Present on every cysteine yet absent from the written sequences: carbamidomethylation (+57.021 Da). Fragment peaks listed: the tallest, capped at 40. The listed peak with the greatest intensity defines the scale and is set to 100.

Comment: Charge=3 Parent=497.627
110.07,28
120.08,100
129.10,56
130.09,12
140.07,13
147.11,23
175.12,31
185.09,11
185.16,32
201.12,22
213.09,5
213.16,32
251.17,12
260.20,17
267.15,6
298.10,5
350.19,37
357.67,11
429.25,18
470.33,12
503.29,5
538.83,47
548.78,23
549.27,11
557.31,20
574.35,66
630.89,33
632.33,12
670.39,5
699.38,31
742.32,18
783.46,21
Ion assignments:
  147.11 y1
  260.20 y2
  470.33 y4
  538.83 y9^2
  574.35 y10^2
  630.89 y11^2
  129.10 y1-H2O
  130.09 y1-NH3
  213.09 b2-H2O
  110.07 immonium H
Best match: ETLAALREHPLLK
ID confidence: 99%
Mods: none | Molecular formula: C67H115N19O19 | Theoretical neutral mass: 1489.8617 Da | Backbone bonds with an ion: 6 of 12 | Neutral mass: 1489.859 Da | Order taken from the database: E1-T2, A5-H9, P10-L11

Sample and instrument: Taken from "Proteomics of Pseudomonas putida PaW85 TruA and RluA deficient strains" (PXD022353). Organism: Pseudomonas putida KT2440. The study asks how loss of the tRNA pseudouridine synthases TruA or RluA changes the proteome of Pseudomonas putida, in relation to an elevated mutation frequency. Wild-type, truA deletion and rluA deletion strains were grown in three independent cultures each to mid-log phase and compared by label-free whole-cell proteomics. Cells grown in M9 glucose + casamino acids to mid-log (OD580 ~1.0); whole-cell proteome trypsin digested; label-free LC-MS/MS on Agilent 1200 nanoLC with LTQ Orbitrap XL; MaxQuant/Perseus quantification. Sample conditions: strain: PaW85 (KT2440 isogenic); material: whole cells; genotype: rluA deletion; medium: M9 glucose + casamino acids; time: mid-log phase. Proteins were proteolysed with trypsin. These spectra were measured on LTQ Orbitrap XL.